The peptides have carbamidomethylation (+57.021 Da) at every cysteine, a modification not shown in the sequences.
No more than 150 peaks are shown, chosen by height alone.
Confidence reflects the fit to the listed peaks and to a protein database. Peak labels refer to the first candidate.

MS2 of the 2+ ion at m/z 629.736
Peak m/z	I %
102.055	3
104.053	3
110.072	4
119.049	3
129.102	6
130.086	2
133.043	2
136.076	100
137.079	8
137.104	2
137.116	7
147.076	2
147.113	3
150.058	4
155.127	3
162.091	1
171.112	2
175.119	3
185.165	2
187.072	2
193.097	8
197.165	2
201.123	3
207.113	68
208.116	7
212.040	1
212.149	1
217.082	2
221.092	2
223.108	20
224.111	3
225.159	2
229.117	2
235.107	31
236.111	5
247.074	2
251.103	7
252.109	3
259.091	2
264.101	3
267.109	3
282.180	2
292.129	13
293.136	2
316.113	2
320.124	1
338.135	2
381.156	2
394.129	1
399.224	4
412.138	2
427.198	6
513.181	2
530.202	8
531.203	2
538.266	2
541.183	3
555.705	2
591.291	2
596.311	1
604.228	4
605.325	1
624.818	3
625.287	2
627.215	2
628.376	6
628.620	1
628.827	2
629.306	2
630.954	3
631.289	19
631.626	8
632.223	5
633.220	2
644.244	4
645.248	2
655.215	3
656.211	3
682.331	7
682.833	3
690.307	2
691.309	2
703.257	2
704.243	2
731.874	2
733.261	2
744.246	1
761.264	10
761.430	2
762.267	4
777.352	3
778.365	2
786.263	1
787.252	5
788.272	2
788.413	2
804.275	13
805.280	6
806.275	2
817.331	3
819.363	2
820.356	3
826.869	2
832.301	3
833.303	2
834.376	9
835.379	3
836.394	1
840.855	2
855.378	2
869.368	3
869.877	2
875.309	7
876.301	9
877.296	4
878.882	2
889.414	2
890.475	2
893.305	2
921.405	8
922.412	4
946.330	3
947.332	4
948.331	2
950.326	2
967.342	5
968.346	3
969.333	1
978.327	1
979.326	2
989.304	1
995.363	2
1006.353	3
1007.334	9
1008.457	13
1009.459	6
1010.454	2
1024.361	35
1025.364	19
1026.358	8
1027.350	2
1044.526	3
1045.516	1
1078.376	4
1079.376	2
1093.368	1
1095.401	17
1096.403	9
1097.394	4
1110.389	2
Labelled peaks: 150.058 -> y(1); 264.101 -> y(2); 530.202 -> y(4); 644.244 -> y(5); 804.275 -> y(6); 967.342 -> y(7); 1024.361 -> y(8); 1095.401 -> y(9); 235.107 -> b(2); 292.129 -> b(3); 995.363 -> b(8); 247.074 -> y(2)-NH3; 513.181 -> y(4)-NH3; 627.215 -> y(5)-NH3; 786.263 -> y(6)-H2O; 787.252 -> y(6)-NH3; 394.129 -> y(6)-NH3++; 1006.353 -> y(8)-H2O; 1007.334 -> y(8)-NH3; 1078.376 -> y(9)-NH3; 207.113 -> a(2); 193.097 -> int GY-CO; 221.092 -> int GY; 252.109 -> int NH; 267.109 -> int HE; 412.138 -> int CNH; 541.183 -> int CNHE; 102.055 -> imm E; 104.053 -> imm M; 110.072 -> imm H; 133.043 -> imm C(cam); 136.076 -> imm Y; 137.079 -> imm Y 13C; 208.116 -> a(2) 13C; 236.111 -> b(2) 13C; 531.203 -> y(4) 13C; 645.248 -> y(5) 13C; 805.280 -> y(6) 13C; 968.346 -> y(7) 13C; 1025.364 -> y(8) 13C; 1026.358 -> y(8) 13C2; 1079.376 -> y(9)-NH3 13C; 1096.403 -> y(9) 13C
Best hit: YAGYCNHENM
Confidence: 0.99
Calculated monoisotopic mass: 1257.4543 Da; Share of listed intensity explained: 55%; Protein match: Beta-hexosaminidase subunit beta (HEXB, P07686); Species: Homo sapiens; Order not shown by the fragments: H7-E8

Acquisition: Sample: Homo sapiens. Recorded for this sample: material: prostate tissue, FFPE radical prostatectomy; extract: whole cell protein extract, FASP digest; method: super-SILAC spike-in, SAX fractionation, Q Exactive. Which fragmentation method? HCD.